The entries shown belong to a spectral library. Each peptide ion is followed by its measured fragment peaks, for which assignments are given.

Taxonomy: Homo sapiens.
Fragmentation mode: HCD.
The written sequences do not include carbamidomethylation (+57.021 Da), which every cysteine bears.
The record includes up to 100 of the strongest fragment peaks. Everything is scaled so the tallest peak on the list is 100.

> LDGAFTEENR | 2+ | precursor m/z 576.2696
1. 1074.308=2
2. 1038.451=27 <y9>
3. 1020.425=2
4. 989.487=2
5. 954.398=7
6. 937.428=3
7. 923.422=49 <y8>
8. 875.402=11
9. 866.409=9 <y7>
10. 859.455=2
11. 846.443=2
12. 825.362=2
13. 795.362=61 <y6>
14. 786.342=6
15. 778.335=2 <y6-NH3>
16. 777.360=2 <y6-H2O>
17. 760.395=4
18. 685.298=3
19. 679.355=2
20. 648.294=51 <y5>
21. 633.320=9
22. 631.354=2
23. 621.271=2
24. 615.262=2
25. 562.283=2
26. 550.225=2
27. 547.249=17 <y4>
28. 523.262=2
29. 502.176=2
30. 481.187=2
31. 453.209=2 <y8-H2O++>
32. 418.203=7 <y3>
33. 398.189=2 <y6++>
34. 391.163=1 <int DGAF>
35. 370.648=1
36. 370.134=3
37. 357.175=9 <b4>
38. 339.166=5 <b4-H2O>
39. 329.180=8 <a4>
40. 311.171=15
41. 293.113=2
42. 289.161=13 <y2>
43. 286.139=36 <b3>
44. 277.155=2
45. 272.136=1 <y2-NH3>
46. 265.118=6
47. 262.140=1
48. 261.156=2
49. 260.199=1
50. 249.159=26
51. 249.131=1
52. 249.123=2 <int FT>
53. 247.108=2
54. 244.093=19 <int EN>
55. 234.144=3
56. 229.118=30 <b2>
57. 227.067=2
58. 218.150=2
59. 216.098=3 <int EN-CO>
60. 215.103=2
61. 201.123=30 <a2>
62. 201.087=5
63. 200.140=1
64. 199.144=2
65. 199.071=8
66. 187.108=10
67. 187.071=2
68. 183.113=11
69. 181.061=1
70. 175.118=9 <y1>
71. 173.092=2
72. 173.056=4 <int DG>
73. 171.149=9
74. 159.076=2
75. 157.133=2
76. 149.023=1
77. 147.112=13
78. 141.066=1
79. 136.076=36
80. 130.086=6
81. 130.050=1
82. 129.102=15
83. 129.066=5 <int GA>
84. 120.081=18 <imm F>
85. 112.087=1 <imm R-NH3>
86. 110.072=4
87. 105.508=1
88. 102.055=7 <imm E>
89. 101.071=5 <int GA-CO>
90. 88.040=2 <imm D>
91. 86.097=100 <imm L/I>
92. 84.081=8
93. 84.045=6 <imm E-H2O>
Probability correct: 99%